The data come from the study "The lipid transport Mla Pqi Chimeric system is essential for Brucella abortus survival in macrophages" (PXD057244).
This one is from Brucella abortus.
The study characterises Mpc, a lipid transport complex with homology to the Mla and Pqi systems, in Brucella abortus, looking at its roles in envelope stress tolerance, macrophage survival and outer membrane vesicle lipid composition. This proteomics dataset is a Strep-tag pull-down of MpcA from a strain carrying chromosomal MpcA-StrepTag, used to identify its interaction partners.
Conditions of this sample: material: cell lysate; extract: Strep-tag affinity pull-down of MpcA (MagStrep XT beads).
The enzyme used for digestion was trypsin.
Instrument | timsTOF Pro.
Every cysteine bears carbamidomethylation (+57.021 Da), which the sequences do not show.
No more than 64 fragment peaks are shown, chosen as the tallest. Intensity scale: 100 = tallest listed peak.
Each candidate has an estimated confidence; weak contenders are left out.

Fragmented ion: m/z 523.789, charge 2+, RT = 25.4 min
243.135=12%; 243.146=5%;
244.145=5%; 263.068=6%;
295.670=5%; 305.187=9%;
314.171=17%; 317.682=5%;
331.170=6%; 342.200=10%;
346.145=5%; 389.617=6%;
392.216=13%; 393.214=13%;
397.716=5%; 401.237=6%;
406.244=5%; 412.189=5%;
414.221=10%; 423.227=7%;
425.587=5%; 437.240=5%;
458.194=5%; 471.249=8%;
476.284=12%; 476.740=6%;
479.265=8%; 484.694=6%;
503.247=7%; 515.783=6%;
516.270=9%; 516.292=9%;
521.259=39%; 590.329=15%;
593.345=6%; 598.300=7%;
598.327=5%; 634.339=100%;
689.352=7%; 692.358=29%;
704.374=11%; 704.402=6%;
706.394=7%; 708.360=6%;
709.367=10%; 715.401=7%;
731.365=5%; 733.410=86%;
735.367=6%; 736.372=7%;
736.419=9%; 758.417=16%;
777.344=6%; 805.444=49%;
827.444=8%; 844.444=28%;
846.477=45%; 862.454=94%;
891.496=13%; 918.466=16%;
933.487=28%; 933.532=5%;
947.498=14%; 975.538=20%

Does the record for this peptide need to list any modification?
No modifications to list.

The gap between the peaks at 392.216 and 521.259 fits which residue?
The observed gap, 129.043, agrees with the residue mass of glutamate (E), 129.043.

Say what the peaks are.
internal-LE (243.14), y3+ (305.19), b3+ (314.17), y4+ (392.22), internal-EVLE (471.25), y9-H2O++ (479.27), y5-H2O+ (503.25), y5+ (521.26), y6+ (634.34), y7-H2O+ (715.40), y7+ (733.41), y8-H2O+ (844.44), y8+ (862.45), y9+ (975.54)

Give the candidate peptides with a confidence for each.
ALEVLESTGK - high

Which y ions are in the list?
y3, y4, y5, y6, y7, y8 and y9.

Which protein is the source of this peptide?
tRNA dimethylallyltransferase (miaA, Q57CB7), residues 168 to 177.

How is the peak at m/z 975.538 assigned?
m/z 975.538: y9+, the last 9 residues (LEVLESTGK), charge 1+.

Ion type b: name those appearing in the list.
b3.